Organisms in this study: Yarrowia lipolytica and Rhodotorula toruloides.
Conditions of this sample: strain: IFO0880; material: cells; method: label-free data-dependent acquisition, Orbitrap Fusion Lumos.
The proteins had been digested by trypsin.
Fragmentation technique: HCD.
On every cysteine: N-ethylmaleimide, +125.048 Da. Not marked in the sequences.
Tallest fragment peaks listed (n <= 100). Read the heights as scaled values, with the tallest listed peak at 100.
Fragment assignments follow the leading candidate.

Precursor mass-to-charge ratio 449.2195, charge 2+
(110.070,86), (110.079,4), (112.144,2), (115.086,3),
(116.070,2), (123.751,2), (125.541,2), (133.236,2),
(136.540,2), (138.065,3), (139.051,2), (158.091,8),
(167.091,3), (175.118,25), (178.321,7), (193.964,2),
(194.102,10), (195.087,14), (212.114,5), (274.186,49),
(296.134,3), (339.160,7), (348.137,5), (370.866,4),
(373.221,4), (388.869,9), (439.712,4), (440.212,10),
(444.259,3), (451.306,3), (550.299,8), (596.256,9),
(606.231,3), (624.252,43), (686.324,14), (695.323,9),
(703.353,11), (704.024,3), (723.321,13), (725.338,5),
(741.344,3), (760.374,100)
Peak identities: y_1+ +R 175.12, y_2+ +V 274.19, y_4+ +FE 550.30, y_5+ +H(+15.99) 703.35, y_6+ +G 760.37, b_2+ +HG 195.09, b_3+ +H(+15.99) 348.14, b_5+ +FE 624.25, b_6+ +V 723.32, y_1-NH3+ 158.09, y_5-NH3+ 686.32, b_5-H2O+ 606.23, a_2+ 167.09, a_5+ 596.26, a_6+ 695.32, parent-H2O++ 440.21, imm. H 110.07
Candidates:
- HGH(+15.99)FEVR (0.90)
Molecular formula: C39H56N14O11; Calculated mass: 896.4253 Da; Mass error: -0.9 ppm; Explained intensity: 81%; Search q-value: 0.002; Observed mass: 896.424 Da